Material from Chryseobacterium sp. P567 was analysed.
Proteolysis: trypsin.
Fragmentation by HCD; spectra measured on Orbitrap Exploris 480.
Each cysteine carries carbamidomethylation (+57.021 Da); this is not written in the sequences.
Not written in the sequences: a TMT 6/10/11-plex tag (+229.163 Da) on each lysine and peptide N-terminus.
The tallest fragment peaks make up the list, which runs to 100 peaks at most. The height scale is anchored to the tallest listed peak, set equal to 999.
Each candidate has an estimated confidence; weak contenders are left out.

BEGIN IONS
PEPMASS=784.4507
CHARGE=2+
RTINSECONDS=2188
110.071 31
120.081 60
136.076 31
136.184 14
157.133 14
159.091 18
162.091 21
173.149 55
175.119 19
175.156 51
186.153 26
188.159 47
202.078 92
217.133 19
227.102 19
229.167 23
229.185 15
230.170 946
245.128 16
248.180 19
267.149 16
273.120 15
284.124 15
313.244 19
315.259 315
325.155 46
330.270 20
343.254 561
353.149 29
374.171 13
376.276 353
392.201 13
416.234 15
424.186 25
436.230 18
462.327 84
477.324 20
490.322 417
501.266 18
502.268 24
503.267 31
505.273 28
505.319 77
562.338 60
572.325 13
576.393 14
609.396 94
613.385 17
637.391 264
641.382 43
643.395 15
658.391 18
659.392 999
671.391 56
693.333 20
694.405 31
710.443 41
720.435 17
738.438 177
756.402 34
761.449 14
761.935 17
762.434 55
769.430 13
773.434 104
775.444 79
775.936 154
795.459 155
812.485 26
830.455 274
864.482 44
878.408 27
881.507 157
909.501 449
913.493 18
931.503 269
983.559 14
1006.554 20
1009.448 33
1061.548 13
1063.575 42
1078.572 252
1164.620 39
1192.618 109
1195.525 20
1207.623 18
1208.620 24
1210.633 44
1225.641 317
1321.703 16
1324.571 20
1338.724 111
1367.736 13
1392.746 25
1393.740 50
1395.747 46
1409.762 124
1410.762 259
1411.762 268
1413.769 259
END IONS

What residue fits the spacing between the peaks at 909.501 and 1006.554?
Peak-to-peak difference 97.053; matches proline (P), residue mass 97.053.

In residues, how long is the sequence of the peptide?
10 residues in total.

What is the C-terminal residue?
K, that is, lysine.

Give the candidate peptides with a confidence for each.
LFFTGNPGEK
Conf.: 99%

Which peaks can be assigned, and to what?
[(120.081, "F immonium"), (230.170, "intact tag"), (273.120, "int(TGN)"), (284.124, "int(PGE)"), (315.259, "a(1)"), (343.254, "b(1)"), (376.276, "y(1)"), (462.327, "a(2)"), (490.322, "b(2)"), (505.319, "y(2)"), (562.338, "y(3)"), (609.396, "a(3)"), (637.391, "b(3)"), (641.382, "y(4)-H2O"), (659.392, "y(4)"), (710.443, "a(4)"), (738.438, "b(4)"), (756.402, "y(5)-NH3"), (773.434, "y(5)"), (775.444, "precursor-H2O++"), (775.936, "precursor-NH3++"), (795.459, "b(5)"), (830.455, "y(6)"), (881.507, "a(6)"), (909.501, "b(6)"), (913.493, "y(7)-H2O"), (931.503, "y(7)"), (1006.554, "b(7)"), (1061.548, "y(8)-NH3"), (1063.575, "b(8)"), (1078.572, "y(8)"), (1164.620, "a(9)"), (1192.618, "b(9)"), (1207.623, "y(9)-H2O"), (1208.620, "y(9)-NH3"), (1225.641, "y(9)")]

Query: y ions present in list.
y1, y2, y3, y4, y5, y6, y7, y8 and y9.

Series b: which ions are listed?
b1, b2, b3, b4, b5, b6, b7, b8 and b9.

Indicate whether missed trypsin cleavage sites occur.
Zero missed sites.

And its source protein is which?
DUF916 domain-containing protein (EU348_00705, A0A411DTW3, Chryseobacterium indologenes), residues 6 to 15 (shared; other genes: 2).